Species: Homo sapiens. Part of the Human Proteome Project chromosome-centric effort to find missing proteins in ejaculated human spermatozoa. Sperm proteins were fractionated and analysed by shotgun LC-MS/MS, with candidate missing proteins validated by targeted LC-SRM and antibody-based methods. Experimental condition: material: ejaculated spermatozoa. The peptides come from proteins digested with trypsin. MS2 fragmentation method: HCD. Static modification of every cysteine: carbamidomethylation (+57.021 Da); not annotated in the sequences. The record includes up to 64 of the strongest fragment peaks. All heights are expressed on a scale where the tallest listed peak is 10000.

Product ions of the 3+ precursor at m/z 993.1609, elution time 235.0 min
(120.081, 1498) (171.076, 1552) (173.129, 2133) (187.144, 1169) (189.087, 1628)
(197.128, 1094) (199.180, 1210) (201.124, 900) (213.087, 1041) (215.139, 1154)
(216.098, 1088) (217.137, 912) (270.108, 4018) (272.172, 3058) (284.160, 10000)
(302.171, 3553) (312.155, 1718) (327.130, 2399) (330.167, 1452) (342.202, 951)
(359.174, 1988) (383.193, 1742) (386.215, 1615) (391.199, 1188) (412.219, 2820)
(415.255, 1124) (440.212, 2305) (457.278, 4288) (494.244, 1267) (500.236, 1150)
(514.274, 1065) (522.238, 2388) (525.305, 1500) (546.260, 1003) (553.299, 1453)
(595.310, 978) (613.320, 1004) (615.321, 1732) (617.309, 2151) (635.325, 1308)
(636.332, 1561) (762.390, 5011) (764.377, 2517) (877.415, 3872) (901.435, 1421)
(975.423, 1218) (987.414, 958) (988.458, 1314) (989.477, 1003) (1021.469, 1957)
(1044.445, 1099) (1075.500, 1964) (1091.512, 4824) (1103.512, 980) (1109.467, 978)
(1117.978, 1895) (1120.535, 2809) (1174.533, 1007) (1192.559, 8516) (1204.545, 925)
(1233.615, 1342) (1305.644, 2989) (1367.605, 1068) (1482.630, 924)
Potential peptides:
- MLNYIEQEVIGPDGLITVN[Deamidated]DFTQNPR | 99%
Modifications: deamidation on N19 | Elemental formula: C131H205N33O44S | Precursor mass error: +2.3 ppm | Share of listed intensity explained: 56% | Protein: Ropporin-1B (ROPN1B, Q9BZX4) | Residues: 183-208 | Protein's organism: Homo sapiens | Neutral mass: 2976.461 Da | Residues the ladder does not order: M1-N3, E6-E8, G11-L15, V18-N19, P25-R26
Labelled peaks:
(120.081, 1498) [immonium F] (171.076, 1552) [unassigned] (173.129, 2133) [internal TV-CO] (187.144, 1169) [internal IT-CO] (189.087, 1628) [unassigned]
(197.128, 1094) [internal IT-H2O] (199.180, 1210) [unassigned] (201.124, 900) [internal TV] (213.087, 1041) [internal PD] (215.139, 1154) [internal IT]
(216.098, 1088) [unassigned] (217.137, 912) [a2] (270.108, 4018) [internal GPD] (272.172, 3058) [y2] (284.160, 10000) [unassigned]
(302.171, 3553) [unassigned] (312.155, 1718) [unassigned] (327.130, 2399) [internal GPDG] (330.167, 1452) [unassigned] (342.202, 951) [internal EVI]
(359.174, 1988) [b3] (383.193, 1742) [internal IGPD] (386.215, 1615) [y3] (391.199, 1188) [internal LNY] (412.219, 2820) [unassigned]
(415.255, 1124) [unassigned] (440.212, 2305) [unassigned] (457.278, 4288) [unassigned] (494.244, 1267) [a4] (500.236, 1150) [internal IEQE]
(514.274, 1065) [y4] (522.238, 2388) [b4] (525.305, 1500) [unassigned] (546.260, 1003) [y9²⁺] (553.299, 1453) [unassigned]
(595.310, 978) [unassigned] (613.320, 1004) [unassigned] (615.321, 1732) [y5] (617.309, 2151) [b5-H2O] (635.325, 1308) [b5]
(636.332, 1561) [unassigned] (762.390, 5011) [y6] (764.377, 2517) [unassigned] (877.415, 3872) [y7] (901.435, 1421) [unassigned]
(975.423, 1218) [y8-NH3] (987.414, 958) [unassigned] (988.458, 1314) [unassigned] (989.477, 1003) [unassigned] (1021.469, 1957) [b8]
(1044.445, 1099) [unassigned] (1075.500, 1964) [unassigned] (1091.512, 4824) [y9] (1103.512, 980) [b9-NH3] (1109.467, 978) [unassigned]
(1117.978, 1895) [unassigned] (1120.535, 2809) [b9] (1174.533, 1007) [unassigned] (1192.559, 8516) [y10] (1204.545, 925) [unassigned]
(1233.615, 1342) [b10] (1305.644, 2989) [y11] (1367.605, 1068) [unassigned] (1482.630, 924) [unassigned]